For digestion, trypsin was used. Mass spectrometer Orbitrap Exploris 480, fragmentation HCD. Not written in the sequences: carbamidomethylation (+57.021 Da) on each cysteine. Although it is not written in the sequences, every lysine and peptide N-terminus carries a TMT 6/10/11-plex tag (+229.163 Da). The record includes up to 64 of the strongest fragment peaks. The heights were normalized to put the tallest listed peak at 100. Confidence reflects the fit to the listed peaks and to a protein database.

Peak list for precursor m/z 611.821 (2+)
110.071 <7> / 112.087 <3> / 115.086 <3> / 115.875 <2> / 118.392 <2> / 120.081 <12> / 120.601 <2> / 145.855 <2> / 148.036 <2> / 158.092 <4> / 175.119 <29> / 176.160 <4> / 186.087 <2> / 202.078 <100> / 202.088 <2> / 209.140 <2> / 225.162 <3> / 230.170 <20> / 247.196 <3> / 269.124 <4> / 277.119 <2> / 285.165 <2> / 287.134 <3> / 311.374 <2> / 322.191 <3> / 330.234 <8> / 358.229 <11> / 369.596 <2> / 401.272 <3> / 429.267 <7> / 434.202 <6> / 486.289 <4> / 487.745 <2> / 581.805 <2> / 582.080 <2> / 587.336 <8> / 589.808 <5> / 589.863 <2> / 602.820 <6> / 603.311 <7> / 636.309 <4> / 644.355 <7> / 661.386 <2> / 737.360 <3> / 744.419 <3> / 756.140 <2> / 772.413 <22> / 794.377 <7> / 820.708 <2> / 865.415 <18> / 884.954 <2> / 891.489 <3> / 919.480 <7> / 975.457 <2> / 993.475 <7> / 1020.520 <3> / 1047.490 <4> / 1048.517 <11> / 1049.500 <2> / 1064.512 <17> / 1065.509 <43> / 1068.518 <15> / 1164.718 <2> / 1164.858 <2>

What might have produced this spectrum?
* QAGTGQFER | confident

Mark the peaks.
112.087 [Imm-R-NH3], 120.081 [Imm-F], 158.092 [y1-NH3+], 175.119 [y1+], 230.170 [tag ion], 287.134 [y2-NH3+], 330.234 [a1+], 358.229 [b1+], 401.272 [a2+], 429.267 [b2+], 434.202 [y3-NH3+], 486.289 [b3+], 587.336 [b4+], 602.820 [precursor-H2O++], 603.311 [precursor-NH3++], 636.309 [y5+], 644.355 [b5+], 737.360 [y6+], 744.419 [a6+], 772.413 [b6+], 794.377 [y7+], 865.415 [y8+], 891.489 [a7+], 919.480 [b7+], 1048.517 [b8+]

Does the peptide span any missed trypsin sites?
No missed sites.

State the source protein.
Fe-S cluster assembly protein SufB (sufB, A0A1Z3W6R6, Chryseobacterium indologenes), residues 216 to 224; it is shared, with other genes numbering 2.